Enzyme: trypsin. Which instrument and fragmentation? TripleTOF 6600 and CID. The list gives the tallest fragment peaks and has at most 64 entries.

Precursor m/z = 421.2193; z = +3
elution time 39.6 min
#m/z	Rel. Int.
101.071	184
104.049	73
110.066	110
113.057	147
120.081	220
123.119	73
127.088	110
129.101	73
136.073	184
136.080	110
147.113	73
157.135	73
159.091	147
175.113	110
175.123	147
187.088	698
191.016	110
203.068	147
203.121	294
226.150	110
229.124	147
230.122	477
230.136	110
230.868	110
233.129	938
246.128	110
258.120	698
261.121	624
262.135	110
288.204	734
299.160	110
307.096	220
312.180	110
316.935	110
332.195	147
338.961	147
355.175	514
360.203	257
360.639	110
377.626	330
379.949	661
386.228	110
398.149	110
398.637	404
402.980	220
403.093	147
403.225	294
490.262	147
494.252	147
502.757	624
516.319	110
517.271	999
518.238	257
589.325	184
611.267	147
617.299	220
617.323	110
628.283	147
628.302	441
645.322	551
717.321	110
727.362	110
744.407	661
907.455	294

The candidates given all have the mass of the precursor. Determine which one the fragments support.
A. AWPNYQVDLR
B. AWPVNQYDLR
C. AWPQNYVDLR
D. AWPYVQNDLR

D, peptide AWPYVQNDLR.

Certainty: almost certain, 99%
Fragment annotation:
ion	m/z
immonium Q	101.071
immonium Y	136.073
immonium W	159.091
PY-CO internal	233.129
b2	258.120
PY internal	261.121
y2	288.204
b3	355.175
y3	403.225
y8-NH3^2+	494.252
y8^2+	502.757
y4	517.271
b4	518.238
b5	617.299
y5-NH3	628.302
y5	645.322
b6-H2O	727.362
y6	744.407
y7	907.455